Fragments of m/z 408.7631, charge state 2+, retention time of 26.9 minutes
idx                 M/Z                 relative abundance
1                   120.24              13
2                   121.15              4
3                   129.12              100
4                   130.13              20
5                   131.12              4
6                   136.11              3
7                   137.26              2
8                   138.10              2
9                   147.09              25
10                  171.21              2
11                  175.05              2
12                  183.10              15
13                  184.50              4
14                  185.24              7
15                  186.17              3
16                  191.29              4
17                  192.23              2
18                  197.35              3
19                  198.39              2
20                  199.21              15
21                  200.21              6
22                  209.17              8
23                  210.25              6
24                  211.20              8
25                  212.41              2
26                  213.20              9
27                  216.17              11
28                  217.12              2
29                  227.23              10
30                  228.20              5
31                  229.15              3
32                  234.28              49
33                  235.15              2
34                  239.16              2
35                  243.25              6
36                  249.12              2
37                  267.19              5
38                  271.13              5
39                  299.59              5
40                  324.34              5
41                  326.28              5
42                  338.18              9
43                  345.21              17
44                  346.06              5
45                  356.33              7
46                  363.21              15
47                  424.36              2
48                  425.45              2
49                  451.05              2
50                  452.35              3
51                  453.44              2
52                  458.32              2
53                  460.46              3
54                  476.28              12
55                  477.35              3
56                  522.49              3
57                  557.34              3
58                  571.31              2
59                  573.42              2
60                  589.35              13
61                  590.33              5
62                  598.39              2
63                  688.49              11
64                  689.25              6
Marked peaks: 147.09 is y1, 234.28 is y2, 363.21 is y3, 476.28 is y4, 589.35 is y5, 688.49 is y6, 129.12 is y1-H2O, 216.17 is y2-H2O, 458.32 is y4-H2O, 571.31 is y5-H2O, 211.20 is b2-NH3, 345.21 is y3-H2O or y6(2+), 477.35 is y4+i, 590.33 is y5+i
Peptide candidates:
- KVILESK | 99%
Intensity explained: 53%; Source protein: Phosphoglycerate kinase (pgk, A0A444VWL8); Order not fixed by the main ion series: none

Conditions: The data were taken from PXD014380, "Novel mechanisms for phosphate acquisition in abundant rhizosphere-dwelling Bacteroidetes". Source organism: Flavobacterium sp. 316. Experimental condition: strain: DSM2064 (UW101); treatment: phosphate replete; dose: 1.4 mM KH2PO4; medium: Minimal A medium with glucose. Protease: trypsin. The measurements were made on Orbitrap Fusion ETD. Fragments were measured at unit resolution, so match them within 0.5 m/z.